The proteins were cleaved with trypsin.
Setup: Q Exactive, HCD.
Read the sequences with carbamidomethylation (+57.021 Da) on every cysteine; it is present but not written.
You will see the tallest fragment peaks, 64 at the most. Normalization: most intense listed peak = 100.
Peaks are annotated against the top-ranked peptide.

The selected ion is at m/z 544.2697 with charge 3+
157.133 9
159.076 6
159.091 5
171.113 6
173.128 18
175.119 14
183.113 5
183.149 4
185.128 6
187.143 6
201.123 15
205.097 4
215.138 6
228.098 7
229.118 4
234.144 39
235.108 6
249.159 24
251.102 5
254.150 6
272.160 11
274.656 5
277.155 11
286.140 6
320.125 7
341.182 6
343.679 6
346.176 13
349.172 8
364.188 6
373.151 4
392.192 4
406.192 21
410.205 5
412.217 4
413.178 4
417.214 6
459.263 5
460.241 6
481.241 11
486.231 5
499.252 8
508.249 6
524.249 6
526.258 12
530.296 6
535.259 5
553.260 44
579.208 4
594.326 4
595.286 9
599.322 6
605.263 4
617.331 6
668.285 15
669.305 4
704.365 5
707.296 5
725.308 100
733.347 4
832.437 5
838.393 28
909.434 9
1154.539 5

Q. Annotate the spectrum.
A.
234.144: y2+
349.172: y3+
406.192: y4+
553.260: y5+
668.285: y6+
725.308: y7+
838.393: y8+
909.434: y9+
1154.539: y12+
277.155: b2+
364.188: b3+
707.296: y7-H2O+
346.176: b3-H2O+
459.263: b4-H2O+
530.296: b5-H2O+
617.331: b6-H2O+
704.365: b7-H2O+
249.159: a2+
157.133: int. IA-CO
159.076: int. AS
171.113: int. LG
173.128: int. SI-CO
183.113: int. SI-H2O
185.128: int. IA
201.123: int. SI
205.097: int. FG
251.102: int. YS
254.150: int. SIA-H2O
272.160: int. SIA
286.140: int. LGD
320.125: int. GDF

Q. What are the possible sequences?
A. LYSIASSALGDFGDSK (prob. 99%)

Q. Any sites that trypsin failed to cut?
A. Missed sites: 0.

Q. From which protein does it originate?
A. Ferredoxin--NADP reductase, chloroplastic (LOC104241035, A0A1U7XQ91, Nicotiana sylvestris), residues 142 to 157; number of other genes with the same peptide: 2.

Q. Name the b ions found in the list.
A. b2 and b3.

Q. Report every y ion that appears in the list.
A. y2, y3, y4, y5, y6, y7, y8, y9 and y12.